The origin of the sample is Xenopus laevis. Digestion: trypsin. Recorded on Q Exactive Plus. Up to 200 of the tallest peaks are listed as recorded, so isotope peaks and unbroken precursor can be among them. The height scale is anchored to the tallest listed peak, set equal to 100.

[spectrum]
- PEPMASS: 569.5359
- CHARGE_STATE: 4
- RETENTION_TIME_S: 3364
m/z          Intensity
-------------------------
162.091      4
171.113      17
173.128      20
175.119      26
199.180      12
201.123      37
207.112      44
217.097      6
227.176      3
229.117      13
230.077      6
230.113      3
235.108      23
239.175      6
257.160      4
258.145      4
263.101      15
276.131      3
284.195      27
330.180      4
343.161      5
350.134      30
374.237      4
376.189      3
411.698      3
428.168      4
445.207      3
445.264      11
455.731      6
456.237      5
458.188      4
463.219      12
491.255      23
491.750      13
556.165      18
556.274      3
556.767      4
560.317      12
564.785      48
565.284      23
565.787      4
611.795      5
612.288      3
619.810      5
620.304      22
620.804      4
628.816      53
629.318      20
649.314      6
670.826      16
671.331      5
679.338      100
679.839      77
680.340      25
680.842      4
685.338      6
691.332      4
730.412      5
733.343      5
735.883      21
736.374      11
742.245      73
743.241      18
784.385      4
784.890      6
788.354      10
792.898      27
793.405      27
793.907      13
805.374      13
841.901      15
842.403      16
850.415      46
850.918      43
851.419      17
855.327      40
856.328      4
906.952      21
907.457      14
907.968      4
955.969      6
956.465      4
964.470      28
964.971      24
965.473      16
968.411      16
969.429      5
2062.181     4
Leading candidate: ISFDIDNITQFAAHQENRR - 99%
Molecular formula: C98H151N31O32
Theoretical neutral mass: 2274.1141 Da
Mass error: +0.2 ppm
Backbone bonds with an ion: 13 of 18
From protein: DCC-interacting protein 13-beta (appl2.L, Q642Q2)
Location: 555-573
Organism: Xenopus laevis
Peak labels: 173.128 = a2, 175.119 = y1, 201.123 = b2, 207.112 = int(SF-CO), 217.097 = int(SF-H2O), 229.117 = int(DI), 230.077 = int(DN), 230.113 = int(TQ), 235.108 = int(SF), 263.101 = int(FD), 330.180 = b3-H2O, 343.161 = int(IDN), 350.134 = int(SFD), 376.189 = int(FDI), 411.698 = y6-NH3²⁺, 445.207 = b4-H2O, 445.264 = y3, 455.731 = y7²⁺, 456.237 = y7²⁺ iso1, 458.188 = int(DIDN), 463.219 = b4, 491.255 = y8²⁺, 556.274 = y9-NH3²⁺, 564.785 = y9²⁺, 565.284 = y9²⁺ iso1, 565.787 = y9²⁺ iso2, 619.810 = y10-H2O²⁺, 620.304 = y10-NH3²⁺, 620.804 = y10-NH3²⁺ iso1, 628.816 = y10²⁺, 629.318 = y10²⁺ iso1, 670.826 = y11-NH3²⁺, 671.331 = y11-NH3²⁺ iso1, 679.338 = y11²⁺, 679.839 = y11²⁺ iso1, 680.340 = y11²⁺ iso2, 680.842 = y11²⁺ iso3, 685.338 = y5-NH3, 691.332 = b6, 735.883 = y12²⁺, 784.385 = y13-NH3²⁺, 784.890 = y13-NH3²⁺ iso1, 788.354 = b7-NH3, 792.898 = y13²⁺, 793.405 = y13²⁺ iso1, 793.907 = y13²⁺ iso2, 805.374 = b7, 841.901 = y14-NH3²⁺, 842.403 = y14-NH3²⁺ iso1, 850.415 = y14²⁺, 850.918 = y14²⁺ iso1, 851.419 = y14²⁺ iso2, 906.952 = y15²⁺, 907.457 = y15²⁺ iso1, 955.969 = y16-NH3²⁺, 956.465 = y16-NH3²⁺ iso1, 964.470 = y16²⁺, 964.971 = y16²⁺ iso1, 965.473 = y16²⁺ iso2